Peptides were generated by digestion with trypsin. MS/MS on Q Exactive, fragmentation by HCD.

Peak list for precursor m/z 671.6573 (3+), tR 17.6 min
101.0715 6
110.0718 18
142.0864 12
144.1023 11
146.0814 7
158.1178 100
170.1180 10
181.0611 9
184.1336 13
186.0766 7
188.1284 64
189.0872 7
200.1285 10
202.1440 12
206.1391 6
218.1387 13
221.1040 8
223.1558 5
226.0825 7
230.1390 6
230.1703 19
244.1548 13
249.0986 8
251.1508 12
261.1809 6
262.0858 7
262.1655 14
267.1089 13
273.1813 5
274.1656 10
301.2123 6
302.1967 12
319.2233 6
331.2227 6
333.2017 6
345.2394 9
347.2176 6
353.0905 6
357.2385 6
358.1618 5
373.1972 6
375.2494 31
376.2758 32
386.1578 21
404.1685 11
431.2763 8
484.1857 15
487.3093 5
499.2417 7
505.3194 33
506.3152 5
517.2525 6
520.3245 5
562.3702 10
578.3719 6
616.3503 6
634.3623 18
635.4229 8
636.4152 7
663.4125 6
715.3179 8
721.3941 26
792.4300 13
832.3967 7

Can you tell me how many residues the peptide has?
A total of 15 residues.

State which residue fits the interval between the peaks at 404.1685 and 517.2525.
Peak-to-peak difference 113.0840; matches leucine or isoleucine (L/I), residue mass 113.0841.

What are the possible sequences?
- EHHLSEVQNM(+15.99)ASEEK(+229.16) (prob. 99%)

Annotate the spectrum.
y1 at 376.2758, y2 at 505.3194, y3 at 634.3623, y4 at 721.3941, y5 at 792.4300, b2 at 267.1089, b3 at 404.1685, b4 at 517.2525, b7 at 832.3967, y2-H2O at 487.3093, y2-H2O^2+ at 244.1548, y3-H2O at 616.3503, b2-H2O at 249.0986, b3-H2O at 386.1578, b4-H2O at 499.2417, b6-H2O at 715.3179, b6-H2O^2+ at 358.1618, imm Q at 101.0715, imm H at 110.0718, cleaved tag at 230.1703

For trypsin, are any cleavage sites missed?
No.

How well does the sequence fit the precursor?
By calculation the m/z is 671.6563, which means an error of +1.4 ppm.

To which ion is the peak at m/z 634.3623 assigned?
The ion observed at m/z 634.3623 is y3. It represents the last 3 residues (EEK), charge 1+.

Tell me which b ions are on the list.
b2, b3, b4 and b7.